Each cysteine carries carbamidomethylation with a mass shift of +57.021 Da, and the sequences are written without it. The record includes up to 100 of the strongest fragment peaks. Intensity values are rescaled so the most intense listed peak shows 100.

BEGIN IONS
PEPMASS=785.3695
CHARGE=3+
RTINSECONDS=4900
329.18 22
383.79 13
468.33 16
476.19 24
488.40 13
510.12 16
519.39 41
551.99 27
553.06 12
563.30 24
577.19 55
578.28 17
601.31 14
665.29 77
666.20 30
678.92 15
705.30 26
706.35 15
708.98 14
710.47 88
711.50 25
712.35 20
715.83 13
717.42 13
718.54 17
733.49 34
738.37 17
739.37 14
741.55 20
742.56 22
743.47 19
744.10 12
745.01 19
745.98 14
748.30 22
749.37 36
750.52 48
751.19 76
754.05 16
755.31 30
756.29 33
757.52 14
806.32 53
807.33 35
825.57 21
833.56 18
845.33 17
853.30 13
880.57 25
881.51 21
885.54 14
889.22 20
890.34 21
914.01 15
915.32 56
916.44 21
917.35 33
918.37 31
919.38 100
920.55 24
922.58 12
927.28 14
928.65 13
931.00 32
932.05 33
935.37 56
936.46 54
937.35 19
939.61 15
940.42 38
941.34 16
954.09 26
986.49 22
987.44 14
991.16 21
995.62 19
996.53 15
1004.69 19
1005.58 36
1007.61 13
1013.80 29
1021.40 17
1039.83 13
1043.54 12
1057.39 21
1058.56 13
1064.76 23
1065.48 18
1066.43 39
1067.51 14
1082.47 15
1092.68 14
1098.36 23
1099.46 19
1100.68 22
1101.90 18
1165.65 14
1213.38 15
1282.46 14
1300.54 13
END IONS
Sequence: HGDEIITSTTSNYETQTFSSK[+8.0142] (high, 99%)
Modified residues: a heavy SILAC label on K21
Elemental formula: C93[13C]6H152N24[15N]2O40
Monoisotopic mass: 2353.0801 Da
Mass error: +2.8 ppm
Intensity explained: 31%
Bond coverage: 10 of 20
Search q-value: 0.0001
Protein: Pre-mRNA-processing-splicing factor 8 (PRPF8, Q6P2Q9)
Protein positions: 2050-2070
Organism: Homo sapiens
Stretches of unproven order: H1-I6, T9-N12, S19-K21
Peak assignments: y3 329.18; b7++ 383.79; y4 476.19; b10-H2O++ 519.39; y5 577.19; y5 iso1 578.28; b6 665.29; b6 iso1 666.20; y6 705.30; y6 iso1 706.35; b13++ 710.47; b7-H2O 748.30; y13++ 751.19; y7 806.32; y7 iso1 807.33; b15++ 825.57; y15++ 845.33; b8 853.30; b17-H2O++ 931.00; y8 935.37; y9 1098.36; y9 iso1 1099.46

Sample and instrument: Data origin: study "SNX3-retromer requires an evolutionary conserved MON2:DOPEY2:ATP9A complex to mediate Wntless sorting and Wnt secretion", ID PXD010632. The sample originates from Homo sapiens. Conditions of this sample: strain: RPE-1; material: cell lysate; extract: GFP nanotrap immunoprecipitation; silac channels: GFP (light), GFP-SNX3 (medium), GFP-SNX12 (heavy). Proteins were proteolysed with trypsin. Spectra were acquired by CID fragmentation; the instrument was LTQ Orbitrap Velos. MS2 resolution: low (0.5 m/z tolerance).